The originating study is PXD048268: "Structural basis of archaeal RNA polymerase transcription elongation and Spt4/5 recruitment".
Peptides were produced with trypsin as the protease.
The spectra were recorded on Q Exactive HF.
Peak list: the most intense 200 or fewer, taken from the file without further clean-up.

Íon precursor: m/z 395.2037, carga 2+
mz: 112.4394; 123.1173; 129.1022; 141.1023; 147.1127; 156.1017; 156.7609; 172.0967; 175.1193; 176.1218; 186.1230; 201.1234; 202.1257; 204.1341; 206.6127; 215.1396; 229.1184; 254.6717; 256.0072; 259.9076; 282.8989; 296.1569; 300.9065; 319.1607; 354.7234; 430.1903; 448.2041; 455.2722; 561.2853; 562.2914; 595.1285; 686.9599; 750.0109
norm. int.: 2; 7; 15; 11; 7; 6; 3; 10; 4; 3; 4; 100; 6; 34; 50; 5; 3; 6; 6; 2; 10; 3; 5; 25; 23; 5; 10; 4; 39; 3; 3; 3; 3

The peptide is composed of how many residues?
7 residues.

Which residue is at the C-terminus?
K, that is, lysine.

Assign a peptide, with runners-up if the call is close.
DILEDGK
P(correct): 0.98

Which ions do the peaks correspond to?
129.1022 (y1-H2O), 147.1127 (y1), 186.1230 (y2-H2O), 201.1234 (a2), 202.1257 (a2 isotope), 204.1341 (y2), 229.1184 (b2), 319.1607 (y3), 430.1903 (y4-H2O), 448.2041 (y4), 561.2853 (y5), 562.2914 (y5 isotope)

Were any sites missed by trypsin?
Missed sites: 0.

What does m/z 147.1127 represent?
m/z 147.1127 is labelled y1, which refers to the last residue (K), charge 1+.

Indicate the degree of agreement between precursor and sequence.
Using the theoretical m/z of 395.2031, one obtains an error of +1.6 ppm.